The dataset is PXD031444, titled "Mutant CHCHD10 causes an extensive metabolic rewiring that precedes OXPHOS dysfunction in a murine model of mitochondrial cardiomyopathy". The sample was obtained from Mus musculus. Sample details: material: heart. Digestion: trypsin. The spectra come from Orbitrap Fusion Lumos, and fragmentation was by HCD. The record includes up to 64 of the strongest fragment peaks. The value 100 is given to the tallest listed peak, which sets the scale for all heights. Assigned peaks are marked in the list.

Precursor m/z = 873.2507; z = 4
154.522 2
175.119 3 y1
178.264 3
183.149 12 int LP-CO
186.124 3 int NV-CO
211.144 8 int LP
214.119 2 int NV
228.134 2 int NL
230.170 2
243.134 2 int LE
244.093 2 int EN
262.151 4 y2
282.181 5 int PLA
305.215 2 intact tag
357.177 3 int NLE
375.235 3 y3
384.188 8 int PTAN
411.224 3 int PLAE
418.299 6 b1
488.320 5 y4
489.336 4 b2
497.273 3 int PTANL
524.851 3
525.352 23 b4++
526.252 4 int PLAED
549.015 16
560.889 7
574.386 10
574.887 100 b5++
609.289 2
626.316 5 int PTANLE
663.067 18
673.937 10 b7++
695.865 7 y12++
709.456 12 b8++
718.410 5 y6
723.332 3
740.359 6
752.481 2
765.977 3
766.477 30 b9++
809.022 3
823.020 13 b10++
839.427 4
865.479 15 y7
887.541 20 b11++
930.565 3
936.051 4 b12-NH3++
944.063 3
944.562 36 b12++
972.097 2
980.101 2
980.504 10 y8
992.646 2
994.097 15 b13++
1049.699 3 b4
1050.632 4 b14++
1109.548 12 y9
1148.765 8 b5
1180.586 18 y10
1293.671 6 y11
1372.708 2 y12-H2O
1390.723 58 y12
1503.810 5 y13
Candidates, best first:
* [+304.2071]-LAQK[+304.2071]VPTANLENVLPLAEDFTEILSR (prob. 99%)
PTMs: a TMTpro tag on the N-terminus and a TMTpro tag on K4
Chemical formula: C145[13C]14H263N35[15N]4O47
Theoretical neutral mass: 3488.9740 Da
Error: -0.1 ppm
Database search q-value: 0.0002
Protein match: Vitamin D-binding protein (Gc, P21614)
Species: Mus musculus
Residues whose order the peaks leave open: Q3-K4, P6-T7, T21-E22